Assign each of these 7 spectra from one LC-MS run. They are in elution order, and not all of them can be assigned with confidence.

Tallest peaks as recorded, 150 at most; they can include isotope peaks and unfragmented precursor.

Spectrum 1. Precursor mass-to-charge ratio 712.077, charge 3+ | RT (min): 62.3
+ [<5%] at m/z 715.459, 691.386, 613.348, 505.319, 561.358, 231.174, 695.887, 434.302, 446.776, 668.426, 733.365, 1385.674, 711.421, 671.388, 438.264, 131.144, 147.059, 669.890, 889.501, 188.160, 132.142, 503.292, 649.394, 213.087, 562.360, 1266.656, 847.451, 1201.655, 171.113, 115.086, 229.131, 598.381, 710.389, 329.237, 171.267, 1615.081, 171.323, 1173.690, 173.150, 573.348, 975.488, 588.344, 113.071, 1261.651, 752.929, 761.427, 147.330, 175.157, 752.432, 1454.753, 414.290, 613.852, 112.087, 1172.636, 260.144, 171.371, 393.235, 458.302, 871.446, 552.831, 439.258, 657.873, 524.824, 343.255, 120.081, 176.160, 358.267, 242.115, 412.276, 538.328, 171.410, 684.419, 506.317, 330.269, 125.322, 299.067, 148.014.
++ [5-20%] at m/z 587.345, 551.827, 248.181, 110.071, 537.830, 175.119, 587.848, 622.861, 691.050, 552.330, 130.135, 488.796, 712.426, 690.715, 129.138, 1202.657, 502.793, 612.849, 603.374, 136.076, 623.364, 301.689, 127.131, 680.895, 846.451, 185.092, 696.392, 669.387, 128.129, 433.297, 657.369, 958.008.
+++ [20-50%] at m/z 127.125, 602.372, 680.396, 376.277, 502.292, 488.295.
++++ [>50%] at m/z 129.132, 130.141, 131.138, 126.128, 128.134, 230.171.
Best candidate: [+229.1629]-K[+229.1629]C[+71.0371]NQVAAC[+71.0371]LPEK[+229.1629] selected as M+1
Conf.: 0.90
Competing matches: none close
Observed mass: 2133.209 Da (M+1 peak)
Peak labels: tag reporter at 126.128, tag reporter at 127.125, tag reporter at 127.131, tag reporter at 128.129, tag reporter at 128.134, tag reporter at 129.132, tag reporter at 129.138, tag reporter at 130.135, tag reporter at 130.141, tag reporter at 131.138, tag reporter at 131.144, tag reporter 13C at 132.142, tag ion at 230.171, tag ion 13C at 231.174, y3++ at 301.689, y1-H2O at 358.267, y1 at 376.277, b3++ at 438.264, y2-NH3 at 488.295, b4++ at 502.292, b4++ 13C at 502.793, b4++ 13C2 at 503.292, y2 at 505.319, b5++ at 551.827, b5++ 13C at 552.330, b5++ 13C2 at 552.831, b6++ at 587.345, b6++ 13C at 587.848, b6++ 13C2 at 588.344, y3 at 602.372, y3 13C at 603.374, b7++ at 622.861, b7++ 13C at 623.364, y4 at 715.459, y5 at 889.501, b6 at 1173.690

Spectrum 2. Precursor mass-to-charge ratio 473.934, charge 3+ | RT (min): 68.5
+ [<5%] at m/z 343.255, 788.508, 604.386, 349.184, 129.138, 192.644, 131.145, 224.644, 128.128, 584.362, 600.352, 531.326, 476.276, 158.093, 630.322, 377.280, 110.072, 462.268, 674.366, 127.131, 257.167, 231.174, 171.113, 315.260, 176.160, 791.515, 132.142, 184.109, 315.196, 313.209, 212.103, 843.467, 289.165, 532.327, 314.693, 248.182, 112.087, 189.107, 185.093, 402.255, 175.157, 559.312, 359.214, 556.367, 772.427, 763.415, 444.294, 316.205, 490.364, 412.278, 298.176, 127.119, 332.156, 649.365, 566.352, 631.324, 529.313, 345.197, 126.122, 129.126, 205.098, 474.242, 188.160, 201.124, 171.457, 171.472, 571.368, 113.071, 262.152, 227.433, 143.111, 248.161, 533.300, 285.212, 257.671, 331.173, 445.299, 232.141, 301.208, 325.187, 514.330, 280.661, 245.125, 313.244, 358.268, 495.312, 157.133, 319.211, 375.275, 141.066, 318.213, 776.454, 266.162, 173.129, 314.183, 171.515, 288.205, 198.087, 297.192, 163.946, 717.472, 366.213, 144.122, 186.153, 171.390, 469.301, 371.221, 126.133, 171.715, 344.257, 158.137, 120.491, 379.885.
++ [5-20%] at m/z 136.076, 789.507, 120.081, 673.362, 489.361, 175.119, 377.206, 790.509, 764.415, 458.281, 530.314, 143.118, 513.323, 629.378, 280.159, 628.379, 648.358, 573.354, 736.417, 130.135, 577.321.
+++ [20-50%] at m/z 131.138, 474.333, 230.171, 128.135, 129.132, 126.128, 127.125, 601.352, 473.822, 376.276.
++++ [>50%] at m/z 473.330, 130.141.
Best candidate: [+229.1629]-M[+15.9949]VTAVAS[-18.0106]ALSSR
Conf.: 0.90
Competing matches: none close
Modifications: a TMT 6/10/11-plex tag on the N-terminus, oxidation on M1 and dehydration on S7
Bonds covered: 10 of 11
Observed mass: 1418.780 Da
Peak labels: Imm-R-NH3 at 112.087, tag reporter at 126.122, tag reporter at 126.128, tag reporter at 126.133, tag reporter at 127.119, tag reporter at 127.125, tag reporter at 127.131, tag reporter at 128.128, tag reporter at 128.135, tag reporter at 129.126, tag reporter at 129.132, tag reporter at 129.138, tag reporter at 130.135, tag reporter at 130.141, tag reporter at 131.138, tag reporter at 131.145, tag reporter 13C at 132.142, y1-NH3 at 158.093, y1 at 175.119, tag ion at 230.171, tag ion 13C at 231.174, y2-NH3 at 245.125, y2 at 262.152, y3-H2O at 331.173, y3-NH3 at 332.156, y3 at 349.184, b1 at 377.206, b2-CH4SO at 412.278, y4 at 462.268, b2 at 476.276, b3-CH4SO at 513.323, b3-CH4SO 13C at 514.330, y5 at 533.300, b3-H2O at 559.312, b3 at 577.321, b4-CH4SO at 584.362, b4 at 648.358, b4 13C at 649.365, y7 at 673.362, y7 13C at 674.366, y8 at 772.427, y9 at 843.467

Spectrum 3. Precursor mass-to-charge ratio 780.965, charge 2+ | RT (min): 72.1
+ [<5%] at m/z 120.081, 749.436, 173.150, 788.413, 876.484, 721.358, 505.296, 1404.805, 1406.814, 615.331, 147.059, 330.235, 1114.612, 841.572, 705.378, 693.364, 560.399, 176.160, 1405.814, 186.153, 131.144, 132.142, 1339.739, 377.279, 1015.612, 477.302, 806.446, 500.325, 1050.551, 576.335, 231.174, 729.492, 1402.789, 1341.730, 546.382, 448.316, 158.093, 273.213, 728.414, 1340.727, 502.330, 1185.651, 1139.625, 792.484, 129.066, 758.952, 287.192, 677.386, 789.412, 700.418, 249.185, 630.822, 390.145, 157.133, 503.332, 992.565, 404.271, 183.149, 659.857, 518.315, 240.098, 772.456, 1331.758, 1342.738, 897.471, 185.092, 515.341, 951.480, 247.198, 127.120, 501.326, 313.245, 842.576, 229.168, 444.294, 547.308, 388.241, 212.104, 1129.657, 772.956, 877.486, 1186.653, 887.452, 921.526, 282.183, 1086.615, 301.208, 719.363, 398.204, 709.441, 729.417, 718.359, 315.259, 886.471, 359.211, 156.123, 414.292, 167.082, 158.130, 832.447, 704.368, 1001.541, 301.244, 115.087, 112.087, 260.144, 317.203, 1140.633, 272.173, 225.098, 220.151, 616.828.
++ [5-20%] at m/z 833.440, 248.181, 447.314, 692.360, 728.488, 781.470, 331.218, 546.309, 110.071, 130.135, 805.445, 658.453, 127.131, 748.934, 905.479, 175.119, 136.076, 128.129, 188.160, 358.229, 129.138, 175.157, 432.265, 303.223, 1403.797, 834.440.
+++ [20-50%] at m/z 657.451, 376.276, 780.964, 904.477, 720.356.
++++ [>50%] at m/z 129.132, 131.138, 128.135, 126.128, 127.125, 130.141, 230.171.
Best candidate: [+229.1629]-TTNC[+71.0371]LAPLAK[+229.1629]
Conf.: 0.90
Competing matches: none close
Observed mass: 1559.915 Da
Peak labels: tag reporter at 126.128, tag reporter at 127.120, tag reporter at 127.125, tag reporter at 127.131, tag reporter at 128.129, tag reporter at 128.135, tag reporter at 129.132, tag reporter at 129.138, tag reporter at 130.135, tag reporter at 130.141, tag reporter at 131.138, tag reporter at 131.144, tag reporter 13C at 132.142, tag ion at 230.171, tag ion 13C at 231.174, LAP internal at 282.183, a1 at 303.223, b1 at 331.218, y1 at 376.276, y1 13C at 377.279, TNC[+71.0371] internal at 390.145, a2 at 404.271, b2 at 432.265, y2 at 447.314, y2 13C at 448.316, a3 at 518.315, b3 at 546.309, b3 13C at 547.308, y3 at 560.399, y4 at 657.451, y4 13C at 658.453, a4 at 692.360, a4 13C at 693.364, b4 at 720.356, b4 13C at 721.358, y5 at 728.488, y5 13C at 729.492, precursor-NH3++ at 772.456, precursor-NH3++ 13C at 772.956, precursor++ at 780.964, precursor++ 13C at 781.470, a5 at 805.445, a5 13C at 806.446, b5 at 833.440, b5 13C at 834.440, y6 at 841.572, y6 13C at 842.576, a6 at 876.484, a6 13C at 877.486, b6-H2O at 886.471, b6-NH3 at 887.452, b6 at 904.477, b6 13C at 905.479, y7 at 1015.612, a8 at 1086.615, b8 at 1114.612, y8 at 1129.657, b9 at 1185.651, b9 13C at 1186.653

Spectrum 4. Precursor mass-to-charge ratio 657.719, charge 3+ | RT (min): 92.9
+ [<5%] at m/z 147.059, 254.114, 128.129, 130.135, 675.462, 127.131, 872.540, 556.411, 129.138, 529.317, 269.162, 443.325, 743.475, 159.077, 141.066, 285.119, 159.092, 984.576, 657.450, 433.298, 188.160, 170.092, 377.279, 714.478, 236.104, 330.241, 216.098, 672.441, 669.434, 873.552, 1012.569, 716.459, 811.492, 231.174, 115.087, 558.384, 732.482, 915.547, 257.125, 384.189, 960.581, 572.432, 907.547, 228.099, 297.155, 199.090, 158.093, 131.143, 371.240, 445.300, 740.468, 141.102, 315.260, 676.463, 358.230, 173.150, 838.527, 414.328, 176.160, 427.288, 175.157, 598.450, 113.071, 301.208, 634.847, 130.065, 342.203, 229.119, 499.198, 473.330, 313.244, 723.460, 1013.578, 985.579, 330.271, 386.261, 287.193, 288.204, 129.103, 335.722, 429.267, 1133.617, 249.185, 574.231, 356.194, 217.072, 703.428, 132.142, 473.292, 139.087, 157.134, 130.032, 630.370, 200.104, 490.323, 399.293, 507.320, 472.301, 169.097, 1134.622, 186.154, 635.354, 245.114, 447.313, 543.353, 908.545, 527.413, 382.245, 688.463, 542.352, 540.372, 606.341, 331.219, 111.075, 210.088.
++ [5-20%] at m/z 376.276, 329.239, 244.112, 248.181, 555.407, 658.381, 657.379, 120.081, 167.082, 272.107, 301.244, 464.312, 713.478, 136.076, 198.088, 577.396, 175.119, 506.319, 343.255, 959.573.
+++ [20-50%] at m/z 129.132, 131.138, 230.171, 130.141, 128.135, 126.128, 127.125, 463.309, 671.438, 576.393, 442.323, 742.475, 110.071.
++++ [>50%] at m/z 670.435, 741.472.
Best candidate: [+229.1629]-VLLDAPC[+71.0371]SGT[-18.0106]GVISK[+229.1629]
Conf.: 0.35
Competing matches: [+229.1629]-VLLDAPC[+71.0371]S[-18.0106]GTGVISK[+229.1629] (0.05)
Observed mass: 1970.135 Da
Peak labels (best match): GT[-18.0106]-CO internal at 113.071, tag reporter at 126.128, tag reporter at 127.125, tag reporter at 127.131, tag reporter at 128.129, tag reporter at 128.135, tag reporter at 129.132, tag reporter at 129.138, tag reporter at 130.135, tag reporter at 130.141, tag reporter at 131.138, tag reporter at 131.143, tag reporter 13C at 132.142, GT[-18.0106] internal at 141.066, AP-CO internal at 141.102, AP internal at 169.097, GT[-18.0106]G internal at 198.088, SGT[-18.0106]-H2O internal at 210.088, SGT[-18.0106] internal at 228.099, LD internal at 229.119, tag ion at 230.171, tag ion 13C at 231.174, PC[+71.0371]-CO internal at 244.112, PC[+71.0371]-CO internal 13C at 245.114, PC[+71.0371] internal at 272.107, SGT[-18.0106]G internal at 285.119, GT[-18.0106]GV internal at 297.155, a1 at 301.244, b1 at 329.239, b1 13C at 330.241, LLD internal at 342.203, y5-NH3++ at 358.230, y1 at 376.276, y1 13C at 377.279, a2 at 414.328, b2 at 442.323, b2 13C at 443.325, y2-H2O at 445.300, y2 at 463.309, y2 13C at 464.312, PC[+71.0371]SGT[-18.0106] internal at 499.198, a3 at 527.413, b3 at 555.407, b3 13C at 556.411, y3-H2O at 558.384, y3 at 576.393, y3 13C at 577.396, y4-H2O at 657.450, b4 at 670.435, b4 13C at 671.438, b4 13C2 at 672.441, y4 at 675.462, y4 13C at 676.463, a5 at 713.478, a5 13C at 714.478, b5-H2O at 723.460, y5 at 732.482, b5 at 741.472, b5 13C at 742.475, b5 13C2 at 743.475, b6 at 838.527, y7 at 872.540, y7 13C at 873.552, y8 at 959.573, y8 13C at 960.581, a7 at 984.576, a7 13C at 985.579, b7 at 1012.569, b7 13C at 1013.578, y9 at 1133.617, y9 13C at 1134.622

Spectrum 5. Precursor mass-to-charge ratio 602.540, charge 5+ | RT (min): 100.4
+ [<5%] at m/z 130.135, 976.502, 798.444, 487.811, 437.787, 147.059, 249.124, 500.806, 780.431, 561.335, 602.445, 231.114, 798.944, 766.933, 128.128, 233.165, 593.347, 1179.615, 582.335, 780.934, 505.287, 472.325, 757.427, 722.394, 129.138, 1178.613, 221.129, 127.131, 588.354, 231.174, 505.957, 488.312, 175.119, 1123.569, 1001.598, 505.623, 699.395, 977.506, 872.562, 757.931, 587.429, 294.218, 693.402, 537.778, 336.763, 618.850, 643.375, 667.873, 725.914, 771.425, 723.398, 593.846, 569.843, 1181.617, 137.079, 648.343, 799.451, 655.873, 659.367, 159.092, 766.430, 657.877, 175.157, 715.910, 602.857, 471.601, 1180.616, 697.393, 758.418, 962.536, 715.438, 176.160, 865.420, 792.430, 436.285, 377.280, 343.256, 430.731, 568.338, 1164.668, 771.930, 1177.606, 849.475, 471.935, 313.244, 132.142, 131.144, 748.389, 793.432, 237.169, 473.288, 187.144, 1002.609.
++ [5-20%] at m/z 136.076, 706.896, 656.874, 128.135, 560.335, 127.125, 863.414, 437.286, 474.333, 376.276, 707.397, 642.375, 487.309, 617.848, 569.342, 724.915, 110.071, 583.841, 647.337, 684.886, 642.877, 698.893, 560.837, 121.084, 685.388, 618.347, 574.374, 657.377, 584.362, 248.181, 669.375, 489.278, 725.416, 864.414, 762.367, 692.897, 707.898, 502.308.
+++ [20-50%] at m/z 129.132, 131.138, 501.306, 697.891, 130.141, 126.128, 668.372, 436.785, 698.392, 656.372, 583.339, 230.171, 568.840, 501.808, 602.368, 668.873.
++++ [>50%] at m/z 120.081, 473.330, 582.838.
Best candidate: [+229.1629]-K[+229.1629]IGDEYFTFITDC[+71.0371]K[+229.1629]DPK[+229.1629] selected as M+1
Conf.: 0.90
Competing matches: none close
Observed mass: 3007.664 Da (M+1 peak)
Peak labels: Imm-F at 120.081, Imm-F 13C at 121.084, tag reporter at 126.128, tag reporter at 127.125, tag reporter at 127.131, tag reporter at 128.128, tag reporter at 128.135, tag reporter at 129.132, tag reporter at 129.138, tag reporter at 130.135, tag reporter at 130.141, tag reporter at 131.138, tag reporter at 131.144, tag reporter 13C at 132.142, Imm-Y at 136.076, Imm-Y 13C at 137.079, FT-CO internal at 221.129, tag ion at 230.171, FT-H2O internal at 231.114, tag ion 13C at 231.174, y2++ at 237.169, FT internal at 249.124, b1++ at 294.218, y1 at 376.276, y1 13C at 377.280, b4++ at 436.785, b4++ 13C at 437.286, b4++ 13C2 at 437.787, y2 at 473.330, y2 13C at 474.333, b5++ at 501.306, b5++ 13C at 501.808, b5++ 13C2 at 502.308, y5++ at 560.335, y5++ 13C at 560.837, y5++ 13C2 at 561.335, b6++ at 582.838, b6++ 13C at 583.339, b6++ 13C2 at 583.841, b1 at 587.429, y3 at 588.354, y6++ at 617.848, y6++ 13C at 618.347, y6++ 13C2 at 618.850, DC[+71.0371]K[+229.1629] internal at 647.337, DC[+71.0371]K[+229.1629] internal 13C at 648.343, b7++ at 656.372, b7++ 13C at 656.874, b7++ 13C2 at 657.377, b7++ 13C3 at 657.877, y7-H2O++ at 659.367, y7++ at 668.372, y7++ 13C at 668.873, y7++ 13C2 at 669.375, b8-H2O++ at 697.891, b8-H2O++ 13C at 698.392, b8-H2O++ 13C2 at 698.893, b8-H2O++ 13C3 at 699.395, b8++ at 706.896, b8++ 13C at 707.397, b8++ 13C2 at 707.898, y8-H2O++ at 715.910, y8++ at 724.915, y8++ 13C at 725.416, y8++ 13C2 at 725.914, TDC[+71.0371]K[+229.1629] internal at 748.389, DC[+71.0371]K[+229.1629]D internal at 762.367, b9-H2O++ at 771.425, b9-H2O++ 13C at 771.930, b9++ at 780.431, b9++ 13C at 780.934, y9++ at 798.444, y9++ 13C at 798.944, y9++ 13C2 at 799.451, b4 at 872.562, b5 at 1001.598, b5 13C at 1002.609, b6 at 1164.668

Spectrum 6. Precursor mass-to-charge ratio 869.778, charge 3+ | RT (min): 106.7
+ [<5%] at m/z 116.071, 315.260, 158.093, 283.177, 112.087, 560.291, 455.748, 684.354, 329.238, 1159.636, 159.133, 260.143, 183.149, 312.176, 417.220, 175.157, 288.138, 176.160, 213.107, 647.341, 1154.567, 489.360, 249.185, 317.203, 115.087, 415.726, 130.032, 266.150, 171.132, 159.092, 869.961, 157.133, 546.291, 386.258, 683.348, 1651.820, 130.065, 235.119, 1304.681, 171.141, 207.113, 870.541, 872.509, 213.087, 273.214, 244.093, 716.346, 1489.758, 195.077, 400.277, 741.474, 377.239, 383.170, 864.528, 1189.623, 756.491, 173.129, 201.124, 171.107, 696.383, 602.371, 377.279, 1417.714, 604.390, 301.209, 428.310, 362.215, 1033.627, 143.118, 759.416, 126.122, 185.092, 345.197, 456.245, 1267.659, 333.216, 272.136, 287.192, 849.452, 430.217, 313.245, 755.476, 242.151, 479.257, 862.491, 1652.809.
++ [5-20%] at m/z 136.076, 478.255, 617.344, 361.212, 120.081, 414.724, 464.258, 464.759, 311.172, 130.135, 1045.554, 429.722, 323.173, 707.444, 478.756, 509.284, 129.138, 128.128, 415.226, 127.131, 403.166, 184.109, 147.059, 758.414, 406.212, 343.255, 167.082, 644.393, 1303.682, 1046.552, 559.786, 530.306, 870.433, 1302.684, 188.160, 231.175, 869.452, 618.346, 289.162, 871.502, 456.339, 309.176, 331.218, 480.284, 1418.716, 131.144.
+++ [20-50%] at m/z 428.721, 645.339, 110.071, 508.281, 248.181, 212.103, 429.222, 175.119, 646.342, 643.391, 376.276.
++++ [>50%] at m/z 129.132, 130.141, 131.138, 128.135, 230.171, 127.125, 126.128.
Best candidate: [+229.1629]-MFHPNVYADGSIC[+71.0371]LDILQNR selected as M+1
Conf.: 0.90
Competing matches: none close
Observed mass: 2606.312 Da (M+1 peak)
Peak labels: Imm-H at 110.071, Imm-R-NH3 at 112.087, Imm-F at 120.081, tag reporter at 126.122, tag reporter at 126.128, tag reporter at 127.125, tag reporter at 127.131, tag reporter at 128.128, tag reporter at 128.135, tag reporter at 129.132, tag reporter at 129.138, tag reporter at 130.135, tag reporter at 130.141, tag reporter at 131.138, tag reporter at 131.144, Imm-Y at 136.076, y1-NH3 at 158.093, SI-CO internal at 173.129, y1 at 175.119, PN-CO internal at 184.109, SI internal at 201.124, PN internal at 212.103, PN internal 13C at 213.107, tag ion at 230.171, tag ion 13C at 231.175, HP internal at 235.119, LQ internal at 242.151, ADG internal at 244.093, IC[+71.0371]-CO internal at 260.143, y2-NH3 at 272.136, IC[+71.0371] internal at 288.138, y2 at 289.162, PNV internal at 311.172, PNV internal 13C at 312.176, b3++ at 323.173, a1 at 333.216, b1 at 361.212, b1 13C at 362.215, C[+71.0371]LD internal at 403.166, y3 at 417.220, b5++ at 428.721, b5++ 13C at 429.222, b5++ 13C2 at 429.722, b6++ at 478.255, b6++ 13C at 478.756, b6++ 13C2 at 479.257, a2 at 480.284, b2 at 508.281, b2 13C at 509.284, y4 at 530.306, b7++ at 559.786, b7++ 13C at 560.291, a3 at 617.344, a3 13C at 618.346, y5 at 643.391, y5 13C at 644.393, b3 at 645.339, b3 13C at 646.342, b3 13C2 at 647.341, y6 at 758.414, y6 13C at 759.416, y7 at 871.502, y7 13C at 872.509, y8 at 1045.554, y8 13C at 1046.552, y11 at 1302.684, y11 13C at 1303.682, y11 13C2 at 1304.681, y12 at 1417.714, y12 13C at 1418.716, y14 at 1651.820, y14 13C at 1652.809

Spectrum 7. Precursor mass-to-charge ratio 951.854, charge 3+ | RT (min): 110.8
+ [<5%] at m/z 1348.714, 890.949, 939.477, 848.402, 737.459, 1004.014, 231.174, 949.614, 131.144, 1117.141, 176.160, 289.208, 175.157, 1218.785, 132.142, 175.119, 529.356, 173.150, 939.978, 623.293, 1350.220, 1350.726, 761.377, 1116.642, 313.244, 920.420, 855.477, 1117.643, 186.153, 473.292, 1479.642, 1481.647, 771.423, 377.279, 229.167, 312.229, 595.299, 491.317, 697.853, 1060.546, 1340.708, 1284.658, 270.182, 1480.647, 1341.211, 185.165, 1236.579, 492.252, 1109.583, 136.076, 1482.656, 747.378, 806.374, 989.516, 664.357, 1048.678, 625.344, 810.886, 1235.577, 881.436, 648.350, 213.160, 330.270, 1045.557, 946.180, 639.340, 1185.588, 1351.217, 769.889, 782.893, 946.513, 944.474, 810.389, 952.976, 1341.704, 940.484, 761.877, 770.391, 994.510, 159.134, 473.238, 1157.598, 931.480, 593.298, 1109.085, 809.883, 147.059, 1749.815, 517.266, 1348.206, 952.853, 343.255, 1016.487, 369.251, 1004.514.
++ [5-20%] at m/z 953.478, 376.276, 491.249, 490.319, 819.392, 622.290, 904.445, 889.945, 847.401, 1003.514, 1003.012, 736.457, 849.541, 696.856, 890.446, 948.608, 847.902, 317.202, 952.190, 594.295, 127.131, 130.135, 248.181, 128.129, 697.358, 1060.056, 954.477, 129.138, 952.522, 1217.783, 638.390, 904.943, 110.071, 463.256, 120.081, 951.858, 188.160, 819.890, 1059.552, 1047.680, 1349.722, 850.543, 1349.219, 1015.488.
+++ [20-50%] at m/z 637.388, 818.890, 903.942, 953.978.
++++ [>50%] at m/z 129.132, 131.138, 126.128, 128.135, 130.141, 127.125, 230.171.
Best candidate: [+229.1629]-SC[+71.0371]MPSNK[+229.1629]DEDGLVVLVFNK[+229.1629]
Conf.: 0.90
Competing matches: none close
Observed mass: 2852.540 Da
Peak labels: Imm-F at 120.081, tag reporter at 126.128, tag reporter at 127.125, tag reporter at 127.131, tag reporter at 128.129, tag reporter at 128.135, tag reporter at 129.132, tag reporter at 129.138, tag reporter at 130.135, tag reporter at 130.141, tag reporter at 131.138, tag reporter at 131.144, tag reporter 13C at 132.142, LV-CO internal at 185.165, LV internal at 213.160, tag ion at 230.171, tag ion 13C at 231.174, GLV internal at 270.182, a1 at 289.208, LVV internal at 312.229, b1 at 317.202, GLVV internal at 369.251, y1 at 376.276, y1 13C at 377.279, a2 at 463.256, b2-H2O at 473.238, y2-NH3 at 473.292, y2 at 490.319, b2 at 491.249, b2 13C at 492.252, a3 at 594.295, a3 13C at 595.299, b3 at 622.290, b3 13C at 623.293, y3 at 637.388, y3 13C at 638.390, b7++ at 639.340, b8++ at 696.856, b8++ 13C at 697.358, y4 at 736.457, y4 13C at 737.459, b9++ at 761.377, b9++ 13C at 761.877, PSNK[+229.1629]D internal at 771.423, b5 at 806.374, b10-H2O++ at 809.883, b10-H2O++ 13C at 810.389, b10-H2O++ 13C2 at 810.886, b10++ at 818.890, b10++ 13C at 819.392, b10++ 13C2 at 819.890, b11++ at 847.401, b11++ 13C at 847.902, b11++ 13C2 at 848.402, y5 at 849.541, y5 13C at 850.543, b12++ at 903.942, b12++ 13C at 904.445, b12++ 13C2 at 904.943, b6 at 920.420, b13-H2O++ at 944.474, precursor-NH3+++ at 946.180, precursor-NH3+++ 13C at 946.513, y6 at 948.608, y6 13C at 949.614, precursor+++ at 951.858, precursor+++ 13C at 952.190, precursor+++ 13C2 at 952.522, precursor+++ 13C3 at 952.853, b13++ at 953.478, b13++ 13C at 953.978, b13++ 13C2 at 954.477, b14++ at 1003.012, b14++ 13C at 1003.514, b14++ 13C2 at 1004.014, b14++ 13C3 at 1004.514, y7 at 1047.680, y7 13C at 1048.678, b15++ at 1059.552, b15++ 13C at 1060.056, b16++ at 1109.085, b16++ 13C at 1109.583, y16++ at 1116.642, y16++ 13C at 1117.141, y16++ 13C2 at 1117.643, y9 at 1217.783, y9 13C at 1218.785

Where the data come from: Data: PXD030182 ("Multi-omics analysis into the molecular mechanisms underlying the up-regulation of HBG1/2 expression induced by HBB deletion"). Species sampled: Homo sapiens. Digestion enzyme: trypsin. MS instrument: LTQ Orbitrap | fragmentation: HCD.